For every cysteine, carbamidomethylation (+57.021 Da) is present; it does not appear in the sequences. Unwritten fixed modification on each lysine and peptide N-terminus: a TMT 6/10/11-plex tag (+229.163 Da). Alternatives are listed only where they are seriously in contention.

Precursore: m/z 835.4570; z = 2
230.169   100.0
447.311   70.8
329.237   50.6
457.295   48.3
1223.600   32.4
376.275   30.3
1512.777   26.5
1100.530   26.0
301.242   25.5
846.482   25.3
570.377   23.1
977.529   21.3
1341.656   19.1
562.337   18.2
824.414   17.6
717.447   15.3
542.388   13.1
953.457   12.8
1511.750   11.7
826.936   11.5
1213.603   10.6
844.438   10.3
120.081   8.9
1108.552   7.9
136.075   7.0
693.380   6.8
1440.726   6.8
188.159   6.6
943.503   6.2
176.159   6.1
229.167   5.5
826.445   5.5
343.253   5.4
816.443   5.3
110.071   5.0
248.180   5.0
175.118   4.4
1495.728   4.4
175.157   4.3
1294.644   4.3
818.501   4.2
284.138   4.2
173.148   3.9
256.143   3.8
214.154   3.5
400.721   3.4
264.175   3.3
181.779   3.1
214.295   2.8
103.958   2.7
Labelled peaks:
- 120.081: immonium F
- 230.169: intact tag
- 301.242: a1
- 329.237: b1
- 376.275: y1
- 447.311: y2
- 457.295: b2
- 542.388: a3
- 562.337: y3
- 570.377: b3
- 693.380: y4
- 717.447: b4
- 824.414: y5
- 826.445: precursor-H2O++
- 826.936: precursor-NH3++
- 846.482: b5
- 953.457: y6
- 977.529: b6
- 1100.530: y7
- 1108.552: b7
- 1213.603: y8
- 1223.600: b8
- 1294.644: b9
- 1341.656: y9
Rank 1: VQIFEMMDAK
Estimated probability: 99%
Formula: C69[13C]8H126N14[15N]2O20S2
Precursor error: +0.6 ppm
Order not fixed by the main ion series: none

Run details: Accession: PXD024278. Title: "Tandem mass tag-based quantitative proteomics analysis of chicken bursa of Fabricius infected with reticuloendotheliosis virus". Sample from Gallus gallus. Sample details: strain: specific-pathogen-free chicken; material: bursa of Fabricius; fraction: 5. Digestion enzyme: trypsin. Mass spectrometer Q Exactive Plus, fragmentation HCD.